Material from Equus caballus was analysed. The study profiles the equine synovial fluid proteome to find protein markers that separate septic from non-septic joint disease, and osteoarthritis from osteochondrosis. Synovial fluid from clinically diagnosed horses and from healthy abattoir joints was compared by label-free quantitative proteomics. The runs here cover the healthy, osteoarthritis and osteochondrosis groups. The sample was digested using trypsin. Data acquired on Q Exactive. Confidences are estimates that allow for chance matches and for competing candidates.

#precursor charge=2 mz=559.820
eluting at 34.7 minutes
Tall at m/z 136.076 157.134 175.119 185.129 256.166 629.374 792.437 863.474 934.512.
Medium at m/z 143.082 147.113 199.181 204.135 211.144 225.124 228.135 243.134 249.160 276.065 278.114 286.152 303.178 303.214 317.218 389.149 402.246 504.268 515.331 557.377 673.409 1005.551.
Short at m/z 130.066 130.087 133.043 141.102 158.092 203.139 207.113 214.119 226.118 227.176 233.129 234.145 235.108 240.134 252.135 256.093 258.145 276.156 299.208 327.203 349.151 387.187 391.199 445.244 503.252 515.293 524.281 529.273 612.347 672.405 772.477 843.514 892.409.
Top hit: LAAAYNLVQR
Assignment confidence: high
Modifications: none | Molecular formula: C50H83N15O14 | Monoisotopic mass: 1117.6244 Da | Share of listed intensity explained: 65% | Bonds covered: 9 of 9 | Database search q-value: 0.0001 | From protein: ATP-dependent 6-phosphofructokinase (PFKL, A0A9L0S0F5) | Residues: 99-108 | Measured neutral mass: 1117.625 Da
Assigned peaks:
175.119,y1 +R
303.178,y2 +Q
402.246,y3 +V
515.331,y4 +L
629.374,y5 +N
792.437,y6 +Y
863.474,y7 +A
934.512,y8 +A
1005.551,y9 +A
185.129,b2 +LA
256.166,b3 +A
327.203,b4 +A
158.092,y1-NH3
286.152,y2-NH3
612.347,y5-NH3
157.134,a2
299.208,a4
143.082,int AA
207.113,int AY-CO
214.119,int AAA
228.135,int NL
235.108,int AY
278.114,int YN
349.151,int AYN
391.199,int YNL
136.076,immonium Y